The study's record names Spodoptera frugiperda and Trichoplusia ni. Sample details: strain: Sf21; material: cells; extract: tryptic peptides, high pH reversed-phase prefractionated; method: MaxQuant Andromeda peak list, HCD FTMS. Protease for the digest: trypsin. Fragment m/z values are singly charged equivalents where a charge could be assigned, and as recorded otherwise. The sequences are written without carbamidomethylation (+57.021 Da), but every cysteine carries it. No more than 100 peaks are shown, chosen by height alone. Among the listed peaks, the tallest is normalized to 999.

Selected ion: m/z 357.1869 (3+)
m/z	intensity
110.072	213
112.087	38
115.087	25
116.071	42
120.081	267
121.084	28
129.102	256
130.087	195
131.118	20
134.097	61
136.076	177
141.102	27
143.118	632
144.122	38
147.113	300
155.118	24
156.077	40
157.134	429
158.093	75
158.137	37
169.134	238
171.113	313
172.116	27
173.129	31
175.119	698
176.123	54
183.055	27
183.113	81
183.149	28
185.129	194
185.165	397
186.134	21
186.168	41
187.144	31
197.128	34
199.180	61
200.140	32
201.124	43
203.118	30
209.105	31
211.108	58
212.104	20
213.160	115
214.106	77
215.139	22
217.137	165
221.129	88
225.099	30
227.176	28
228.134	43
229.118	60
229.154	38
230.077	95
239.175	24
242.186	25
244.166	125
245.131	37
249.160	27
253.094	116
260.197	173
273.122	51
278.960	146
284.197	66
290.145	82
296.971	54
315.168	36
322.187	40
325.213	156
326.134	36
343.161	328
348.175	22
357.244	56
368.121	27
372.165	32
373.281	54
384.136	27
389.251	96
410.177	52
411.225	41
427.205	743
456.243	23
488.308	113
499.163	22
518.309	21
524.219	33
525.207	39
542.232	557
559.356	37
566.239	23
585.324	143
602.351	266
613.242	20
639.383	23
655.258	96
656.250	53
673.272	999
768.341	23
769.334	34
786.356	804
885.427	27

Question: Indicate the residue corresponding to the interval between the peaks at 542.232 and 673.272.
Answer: The residue matching the gap of 131.040 is methionine (M), residue mass 131.040.

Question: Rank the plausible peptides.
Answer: LAVLMDHDR
How sure: 99%

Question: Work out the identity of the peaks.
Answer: immonium H at 110.072, immonium R-NH3 at 112.087, internal AV-CO at 143.118, internal AV-CO iso1 at 144.122, a2 at 157.134, y1-NH3 at 158.093, a2 iso1 at 158.137, internal AV at 171.113, internal AV iso1 at 172.116, y1 at 175.119, y1 iso1 at 176.123, b2 at 185.129, internal VL-CO at 185.165, b2 iso1 at 186.134, internal VL-CO iso1 at 186.168, internal VL at 213.160, y3++ at 214.106, internal LM-CO at 217.137, internal DH-CO at 225.099, internal LM at 245.131, internal DH at 253.094, y2-NH3 at 273.122, b3 at 284.197, y2 at 290.145, internal DHD at 368.121, internal MDH at 384.136, y3-NH3 at 410.177, y3 at 427.205, internal MDHD at 499.163, y4-H2O at 524.219, y4-NH3 at 525.207, y4 at 542.232, y5-H2O at 655.258, y5-NH3 at 656.250, y5 at 673.272, y6-H2O at 768.341, y6-NH3 at 769.334, y6 at 786.356, y7 at 885.427

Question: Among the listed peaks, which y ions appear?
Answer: y1, y2, y3, y4, y5, y6 and y7.

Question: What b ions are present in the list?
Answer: b2 and b3.